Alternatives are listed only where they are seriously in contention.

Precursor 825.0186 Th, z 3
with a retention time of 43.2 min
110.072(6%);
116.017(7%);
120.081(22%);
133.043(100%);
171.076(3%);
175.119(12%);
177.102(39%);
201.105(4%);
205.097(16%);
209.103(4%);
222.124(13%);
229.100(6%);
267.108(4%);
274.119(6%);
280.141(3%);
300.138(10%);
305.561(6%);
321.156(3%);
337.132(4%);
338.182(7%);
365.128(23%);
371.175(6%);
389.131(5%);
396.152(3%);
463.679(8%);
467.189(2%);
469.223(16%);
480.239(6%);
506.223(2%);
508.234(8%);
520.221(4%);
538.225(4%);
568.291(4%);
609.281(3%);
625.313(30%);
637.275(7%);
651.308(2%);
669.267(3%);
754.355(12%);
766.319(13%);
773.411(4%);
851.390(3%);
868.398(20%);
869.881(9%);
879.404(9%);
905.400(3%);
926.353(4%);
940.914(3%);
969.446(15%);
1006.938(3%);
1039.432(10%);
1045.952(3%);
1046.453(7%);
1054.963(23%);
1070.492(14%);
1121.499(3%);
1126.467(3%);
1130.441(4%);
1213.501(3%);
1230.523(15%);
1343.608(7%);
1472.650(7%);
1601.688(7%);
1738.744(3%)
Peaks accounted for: 110.07 immonium H; 120.08 immonium F; 133.04 immonium C(cam); 175.12 y_1; 177.10 a_2; 201.11 int(PM-CO); 205.10 b_2; 209.10 int(AH); 229.10 int(PM); 267.11 int(HE); 274.12 int(IC[+57.0215]); 280.14 int(AAH); 300.14 int(PMA); 321.16 y_2-NH3; 337.13 a_3; 338.18 y_2; 365.13 b_3; 371.18 int(PMAA); 389.13 int(C[+57.0215]PM); 396.15 int(HEE); 467.19 int(AHEE); 469.22 y_3; 508.23 int(PMAAH); 568.29 y_4; 625.31 y_5; 637.28 int(PMAAHE); 754.36 y_6; 868.40 y_7; 869.88 y_14 2+; 905.40 y_15 2+; 940.91 y_16 2+; 969.45 y_8; 1045.95 y_18-H2O 2+; 1046.45 y_18-NH3 2+; 1054.96 y_18 2+; 1070.49 y_9; 1126.47 y_19-NH3 2+; 1130.44 b_10; 1213.50 y_10-NH3; 1230.52 y_10; 1343.61 y_11; 1472.65 y_12; 1601.69 y_13; 1738.74 y_14
Top hit: GFC[+57.0215]PMAAHEEIC[+57.0215]TTNEGVMYR
P(correct): 99%
Modifications: carbamidomethylation on C3 and carbamidomethylation on C12
Theoretical neutral mass: 2472.0331 Da
Precursor mass error: +0.4 ppm
Intensity explained: 83%
Cleavages seen: 18 of 20
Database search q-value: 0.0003
Source protein: Fibronectin (Fn1, P11276)
Location: 459-479
Organism: Mus musculus
Precursor neutral mass: 2472.034 Da

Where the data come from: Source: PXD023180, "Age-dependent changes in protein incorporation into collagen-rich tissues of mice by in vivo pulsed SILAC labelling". Taxonomy: Mus musculus. Sample conditions: treatment: pulsed SILAC heavy lysine diet. Cleavage enzyme: trypsin. The experiment used HCD for fragmentation.